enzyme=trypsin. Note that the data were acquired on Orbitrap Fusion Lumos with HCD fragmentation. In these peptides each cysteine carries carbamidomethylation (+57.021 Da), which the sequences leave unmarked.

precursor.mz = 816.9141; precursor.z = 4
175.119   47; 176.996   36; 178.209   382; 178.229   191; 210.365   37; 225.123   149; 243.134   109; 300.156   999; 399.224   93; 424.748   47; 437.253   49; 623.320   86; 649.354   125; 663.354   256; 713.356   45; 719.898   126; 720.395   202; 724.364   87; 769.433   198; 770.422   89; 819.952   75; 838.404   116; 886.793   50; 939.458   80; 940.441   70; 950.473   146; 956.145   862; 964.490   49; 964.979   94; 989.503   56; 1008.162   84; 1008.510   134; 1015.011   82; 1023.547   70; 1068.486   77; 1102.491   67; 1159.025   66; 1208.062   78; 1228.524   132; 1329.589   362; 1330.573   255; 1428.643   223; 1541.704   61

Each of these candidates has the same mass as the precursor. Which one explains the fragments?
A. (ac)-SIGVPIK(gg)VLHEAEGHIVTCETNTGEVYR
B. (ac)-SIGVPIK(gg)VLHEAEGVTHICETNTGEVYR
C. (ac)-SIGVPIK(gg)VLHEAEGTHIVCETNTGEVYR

Answer: A ((ac)-SIGVPIK(gg)VLHEAEGHIVTCETNTGEVYR).

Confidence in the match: 99%
Peak labels: y(1) = 175.119; y(3) = 437.253; y(5) = 623.320; y(6) = 724.364; y(7) = 838.404; y(8) = 939.458; y(9) = 1068.486; y(10) = 1228.524; y(11) = 1329.589; y(12) = 1428.643; y(24)+++ = 956.145; y(26)+++ = 1008.162; b(2) = 243.134; b(3) = 300.156; b(4) = 399.224; b(2)-H2O = 225.123